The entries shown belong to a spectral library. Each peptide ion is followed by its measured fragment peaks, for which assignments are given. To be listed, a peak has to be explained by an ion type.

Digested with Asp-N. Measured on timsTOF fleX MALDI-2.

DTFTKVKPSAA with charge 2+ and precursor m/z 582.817
217.0856 11 b2
327.1694 14 y4-H2O
345.1829 100 y4
356.2664 12 int KVK
455.2564 13 y5-H2O
457.3130 11 int TKVK
459.2576 8 b8 2+
465.2070 19 b4
473.2814 24 y5
554.3335 12 y6-H2O
572.3415 12 y6
674.3467 30 b6-H2O
692.3649 8 b6
700.4365 17 y7
801.4919 19 y8
803.4379 11 b7-NH3
930.5356 13 y9-H2O
948.5569 10 y9
Certainty: very high, 99%

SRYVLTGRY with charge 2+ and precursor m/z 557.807
320.1732 10 y2-H2O
338.1858 11 y2
379.2105 21 a3
390.1806 30 b3-NH3
395.2088 12 y3
407.2079 22 b3
478.2803 57 a4
479.2307 5 y4-NH3
489.2508 8 b4-NH3
496.2540 31 y4
505.7719 6 y8-NH3 2+
506.2660 20 b4
548.8065 12 p-H2O 2+
591.3301 9 y5-H2O
591.3594 30 a5
602.3293 9 b5-NH3
609.3334 53 y5
619.3565 31 b5
702.3962 11 b6-H2O
708.3994 100 y6
749.4338 7 a7
777.4245 8 b7
871.4656 60 y7
Certainty: very high, 99%

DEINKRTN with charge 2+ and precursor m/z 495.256
308.1681 13 y5-NH3 2+
364.2115 18 y6-H2O 2+
372.2026 23 y3-H2O
373.1884 69 y3-NH3
386.2522 11 int KRT
390.2102 20 y3
420.2251 25 b7-H2O 2+
501.2752 13 y4-NH3
518.3025 31 y4
615.3250 18 y5-NH3
632.3458 100 y5
728.4006 36 y6-NH3
745.4223 39 y6
857.4572 15 b7
Certainty: very high, 99%